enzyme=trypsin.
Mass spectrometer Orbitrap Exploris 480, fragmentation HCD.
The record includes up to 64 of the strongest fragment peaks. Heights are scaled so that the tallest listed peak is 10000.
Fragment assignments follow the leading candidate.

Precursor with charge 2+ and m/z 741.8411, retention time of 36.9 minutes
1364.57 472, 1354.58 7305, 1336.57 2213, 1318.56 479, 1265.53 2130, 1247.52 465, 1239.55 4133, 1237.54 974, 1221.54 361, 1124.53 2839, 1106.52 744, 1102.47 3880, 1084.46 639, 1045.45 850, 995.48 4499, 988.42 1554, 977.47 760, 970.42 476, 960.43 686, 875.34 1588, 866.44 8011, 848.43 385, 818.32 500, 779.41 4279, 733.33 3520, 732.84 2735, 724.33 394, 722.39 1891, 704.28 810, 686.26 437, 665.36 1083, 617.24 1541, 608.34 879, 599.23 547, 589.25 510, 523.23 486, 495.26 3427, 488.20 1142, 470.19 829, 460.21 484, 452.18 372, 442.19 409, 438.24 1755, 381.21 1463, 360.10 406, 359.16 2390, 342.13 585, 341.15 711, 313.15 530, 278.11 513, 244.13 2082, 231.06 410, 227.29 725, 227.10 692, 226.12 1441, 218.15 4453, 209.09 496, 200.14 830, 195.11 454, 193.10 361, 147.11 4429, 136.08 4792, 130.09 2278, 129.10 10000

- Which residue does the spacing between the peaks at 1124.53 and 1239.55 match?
  Here the gap is 115.02, a match for aspartate (D) with its residue mass of 115.03.

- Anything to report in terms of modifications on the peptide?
  No, nothing to report.

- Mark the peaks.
  147.11  y1
218.15  y2
381.21  y3
438.24  y4
495.26  y5
608.34  y6
665.36  y7
722.39  y8
779.41  y9
866.44  y10
995.48  y11
1124.53  y12
1239.55  y13
1354.58  y14
244.13  b2
359.16  b3
488.20  b4
617.24  b5
704.28  b6
818.32  b8
875.34  b9
988.42  b10
1045.45  b11
523.23  b11++
1102.47  b12
1265.53  b13
1336.57  b14
129.10  y1-H2O
130.09  y1-NH3
200.14  y2-H2O
848.43  y10-H2O
977.47  y11-H2O
1106.52  y12-H2O
1221.54  y13-H2O
226.12  b2-H2O
227.10  b2-NH3
341.15  b3-H2O
342.13  b3-NH3
470.19  b4-H2O
599.23  b5-H2O
686.26  b6-H2O
970.42  b10-H2O
1084.46  b12-H2O
1247.52  b13-H2O
1318.56  b14-H2O
460.21  a4
589.25  a5
960.43  a10
1237.54  a13
732.84  precursor-H2O++
733.33  precursor-NH3++
231.06  internal DD
278.11  internal GGY
360.10  internal DDE
136.08  imm Y

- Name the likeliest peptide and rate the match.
  KDDEESGGGLGGYAK [99%]